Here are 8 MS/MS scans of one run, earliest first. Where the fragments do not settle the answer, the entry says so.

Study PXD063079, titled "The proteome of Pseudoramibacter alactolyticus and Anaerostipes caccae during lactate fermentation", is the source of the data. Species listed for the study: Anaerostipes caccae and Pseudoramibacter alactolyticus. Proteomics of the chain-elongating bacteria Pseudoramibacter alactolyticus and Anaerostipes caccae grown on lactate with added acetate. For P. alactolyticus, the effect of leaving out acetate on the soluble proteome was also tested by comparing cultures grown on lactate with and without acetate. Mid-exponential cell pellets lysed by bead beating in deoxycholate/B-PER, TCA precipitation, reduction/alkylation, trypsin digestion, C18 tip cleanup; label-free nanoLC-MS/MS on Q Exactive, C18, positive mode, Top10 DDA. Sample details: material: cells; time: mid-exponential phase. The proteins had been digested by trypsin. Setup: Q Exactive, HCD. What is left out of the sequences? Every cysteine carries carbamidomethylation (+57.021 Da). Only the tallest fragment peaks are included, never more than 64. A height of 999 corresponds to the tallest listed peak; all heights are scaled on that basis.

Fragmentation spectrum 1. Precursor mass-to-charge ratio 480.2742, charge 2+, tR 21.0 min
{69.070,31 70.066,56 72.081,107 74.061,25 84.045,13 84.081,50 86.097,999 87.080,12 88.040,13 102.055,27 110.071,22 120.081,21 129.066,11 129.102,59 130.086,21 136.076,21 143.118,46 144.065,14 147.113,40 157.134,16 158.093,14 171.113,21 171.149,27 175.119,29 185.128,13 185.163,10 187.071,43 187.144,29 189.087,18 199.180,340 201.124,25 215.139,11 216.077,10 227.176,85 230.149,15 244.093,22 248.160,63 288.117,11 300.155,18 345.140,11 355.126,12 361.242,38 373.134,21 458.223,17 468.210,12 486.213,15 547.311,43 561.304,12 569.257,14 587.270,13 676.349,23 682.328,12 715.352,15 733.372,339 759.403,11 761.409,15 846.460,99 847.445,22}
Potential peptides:
1. ILGEGELTK (95%)
Modifications: none; Protein: Large ribosomal subunit protein uL15 (rplO, E6MHK7); Organism: Pseudoramibacter alactolyticus; Precursor neutral mass: 958.534 Da; Residues the ladder does not order: G5-E6
Assigned peaks: 74.061 is Imm-T, 84.045 is Imm-E-H2O, 84.081 is Imm-K-NH3, 86.097 is Imm-L/I, 102.055 is Imm-E, 129.102 is y1-H2O, 130.086 is y1-NH3, 143.118 is LG-CO internal, 147.113 is y1, 171.113 is LG internal, 187.071 is GE internal, 187.144 is LT-CO internal, 199.180 is a2, 215.139 is LT internal, 227.176 is b2, 230.149 is y2-H2O, 244.093 is GEG internal, 248.160 is y2, 300.155 is LGE internal, 361.242 is y3, 373.134 is GEGE internal, 547.311 is y5, 676.349 is y6, 733.372 is y7, 846.460 is y8

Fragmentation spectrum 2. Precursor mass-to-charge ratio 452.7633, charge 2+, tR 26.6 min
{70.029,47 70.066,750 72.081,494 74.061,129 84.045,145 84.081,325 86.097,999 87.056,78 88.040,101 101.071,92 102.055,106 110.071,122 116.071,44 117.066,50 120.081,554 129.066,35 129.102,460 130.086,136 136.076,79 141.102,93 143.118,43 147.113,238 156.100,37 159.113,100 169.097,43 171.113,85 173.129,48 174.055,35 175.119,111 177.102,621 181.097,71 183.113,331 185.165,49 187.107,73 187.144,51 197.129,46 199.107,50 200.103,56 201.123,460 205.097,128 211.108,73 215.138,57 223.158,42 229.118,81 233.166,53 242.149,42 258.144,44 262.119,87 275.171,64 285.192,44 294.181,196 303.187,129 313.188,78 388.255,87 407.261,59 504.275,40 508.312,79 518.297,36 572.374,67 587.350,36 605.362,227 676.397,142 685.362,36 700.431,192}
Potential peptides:
1. EVAPTLFK (90%)
Modifications: none; Protein: Flavin-dependent thymidylate synthase (thyX, E6MEF2); Organism: Pseudoramibacter alactolyticus; Precursor neutral mass: 903.512 Da; Residues the ladder does not order: E1-V2
Assigned peaks: 70.066 is Imm-P, 72.081 is Imm-V, 74.061 is Imm-T, 84.045 is Imm-E-H2O, 84.081 is Imm-K-NH3, 86.097 is Imm-L/I, 102.055 is a1, 120.081 is Imm-F, 129.102 is y1-H2O, 130.086 is y1-NH3, 141.102 is AP-CO internal, 143.118 is VA-CO internal, 147.113 is y1, 169.097 is AP internal, 171.113 is VA internal, 181.097 is PT-H2O internal, 187.144 is TL-CO internal, 197.129 is TL-H2O internal, 199.107 is PT internal, 201.123 is a2, 211.108 is b2-H2O, 215.138 is TL internal, 229.118 is b2, 294.181 is y2, 303.187 is y5++, 407.261 is y3, 508.312 is y4, 587.350 is y5-H2O, 605.362 is y5, 676.397 is y6

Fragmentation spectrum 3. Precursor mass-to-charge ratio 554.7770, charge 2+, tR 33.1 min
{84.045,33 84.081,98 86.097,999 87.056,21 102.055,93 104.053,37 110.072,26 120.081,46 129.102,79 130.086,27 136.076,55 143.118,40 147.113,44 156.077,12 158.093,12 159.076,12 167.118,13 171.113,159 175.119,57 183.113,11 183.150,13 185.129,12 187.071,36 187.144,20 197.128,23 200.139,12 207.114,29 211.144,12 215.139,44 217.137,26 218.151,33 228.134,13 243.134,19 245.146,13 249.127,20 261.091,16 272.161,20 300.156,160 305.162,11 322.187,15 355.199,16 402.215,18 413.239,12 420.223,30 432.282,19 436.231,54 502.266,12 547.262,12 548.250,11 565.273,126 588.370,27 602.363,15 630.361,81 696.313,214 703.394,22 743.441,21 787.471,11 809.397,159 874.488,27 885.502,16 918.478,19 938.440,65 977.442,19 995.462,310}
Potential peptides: none found
Precursor neutral mass: 1107.539 Da

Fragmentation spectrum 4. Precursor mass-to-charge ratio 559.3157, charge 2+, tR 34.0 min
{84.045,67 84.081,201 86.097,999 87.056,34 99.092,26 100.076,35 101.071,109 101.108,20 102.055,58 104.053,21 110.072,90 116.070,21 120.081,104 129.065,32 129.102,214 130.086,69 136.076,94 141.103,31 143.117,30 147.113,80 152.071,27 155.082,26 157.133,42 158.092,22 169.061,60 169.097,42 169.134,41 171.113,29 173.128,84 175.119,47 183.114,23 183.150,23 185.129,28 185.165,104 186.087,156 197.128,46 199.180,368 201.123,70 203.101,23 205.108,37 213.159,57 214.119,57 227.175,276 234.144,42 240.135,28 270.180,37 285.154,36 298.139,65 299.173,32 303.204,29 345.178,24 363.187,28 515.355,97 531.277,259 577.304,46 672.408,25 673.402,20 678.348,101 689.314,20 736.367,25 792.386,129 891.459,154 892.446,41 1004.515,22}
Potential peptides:
1. LLVNFPAESK (95%)
Modifications: none; Protein: DJ-1/PfpI family protein (HMP0721_1702, E6MHZ7); Organism: Pseudoramibacter alactolyticus; Precursor neutral mass: 1116.617 Da; Residues the ladder does not order: P6-A7
Assigned peaks: 84.045 is Imm-E-H2O, 84.081 is Imm-K-NH3, 86.097 is Imm-L/I, 87.056 is Imm-N, 101.108 is Imm-K, 102.055 is Imm-E, 120.081 is Imm-F, 129.102 is y1-H2O, 130.086 is y1-NH3, 141.103 is PA-CO internal, 147.113 is y1, 169.097 is PA internal, 185.165 is LV-CO internal, 199.180 is a2, 213.159 is LV internal, 214.119 is VN internal, 227.175 is b2, 234.144 is y2, 298.139 is PAE internal, 345.178 is y3-H2O, 363.187 is y3, 531.277 is y5, 678.348 is y6, 792.386 is y7, 891.459 is y8

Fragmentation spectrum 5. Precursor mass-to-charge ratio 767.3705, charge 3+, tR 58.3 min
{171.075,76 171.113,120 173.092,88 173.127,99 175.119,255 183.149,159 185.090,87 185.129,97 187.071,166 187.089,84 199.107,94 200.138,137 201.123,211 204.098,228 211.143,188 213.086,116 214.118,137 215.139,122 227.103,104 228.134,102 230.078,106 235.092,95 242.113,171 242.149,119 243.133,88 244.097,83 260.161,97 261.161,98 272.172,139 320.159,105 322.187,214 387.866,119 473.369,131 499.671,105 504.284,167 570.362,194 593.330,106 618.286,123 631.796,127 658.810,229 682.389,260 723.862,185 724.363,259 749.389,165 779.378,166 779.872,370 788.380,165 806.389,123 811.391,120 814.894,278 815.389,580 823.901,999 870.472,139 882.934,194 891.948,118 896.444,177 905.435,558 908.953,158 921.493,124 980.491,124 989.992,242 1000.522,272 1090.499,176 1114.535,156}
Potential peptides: unidentified
Precursor neutral mass: 2299.090 Da

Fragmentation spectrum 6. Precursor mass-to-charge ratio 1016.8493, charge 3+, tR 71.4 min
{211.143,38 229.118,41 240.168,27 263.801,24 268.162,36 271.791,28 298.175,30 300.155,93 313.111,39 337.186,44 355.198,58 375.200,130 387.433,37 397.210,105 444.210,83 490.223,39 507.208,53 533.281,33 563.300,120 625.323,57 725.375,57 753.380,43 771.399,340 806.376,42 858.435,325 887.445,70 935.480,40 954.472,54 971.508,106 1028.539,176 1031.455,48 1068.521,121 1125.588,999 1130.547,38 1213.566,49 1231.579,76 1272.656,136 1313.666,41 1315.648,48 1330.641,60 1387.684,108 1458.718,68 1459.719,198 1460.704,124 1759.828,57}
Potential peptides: no reliable match
Precursor neutral mass: 3047.526 Da

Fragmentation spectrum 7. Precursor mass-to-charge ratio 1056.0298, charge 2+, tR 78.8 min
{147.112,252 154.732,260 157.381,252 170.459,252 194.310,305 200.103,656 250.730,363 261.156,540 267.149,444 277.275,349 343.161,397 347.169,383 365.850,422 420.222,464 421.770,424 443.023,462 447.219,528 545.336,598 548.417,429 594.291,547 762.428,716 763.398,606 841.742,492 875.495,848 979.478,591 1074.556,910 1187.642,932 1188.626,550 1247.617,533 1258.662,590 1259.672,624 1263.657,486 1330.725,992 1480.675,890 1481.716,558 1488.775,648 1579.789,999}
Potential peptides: no reliable match
Precursor neutral mass: 2110.045 Da

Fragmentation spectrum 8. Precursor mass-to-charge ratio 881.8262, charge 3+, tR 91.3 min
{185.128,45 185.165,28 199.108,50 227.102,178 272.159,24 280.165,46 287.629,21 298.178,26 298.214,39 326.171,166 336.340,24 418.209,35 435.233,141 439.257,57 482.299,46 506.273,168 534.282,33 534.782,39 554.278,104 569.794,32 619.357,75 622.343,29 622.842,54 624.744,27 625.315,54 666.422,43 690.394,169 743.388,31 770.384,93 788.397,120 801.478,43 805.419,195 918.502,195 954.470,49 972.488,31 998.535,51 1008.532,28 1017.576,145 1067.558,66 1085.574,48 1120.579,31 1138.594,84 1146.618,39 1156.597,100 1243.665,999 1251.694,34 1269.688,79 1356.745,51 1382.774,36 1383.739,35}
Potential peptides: unidentified
Precursor neutral mass: 2642.457 Da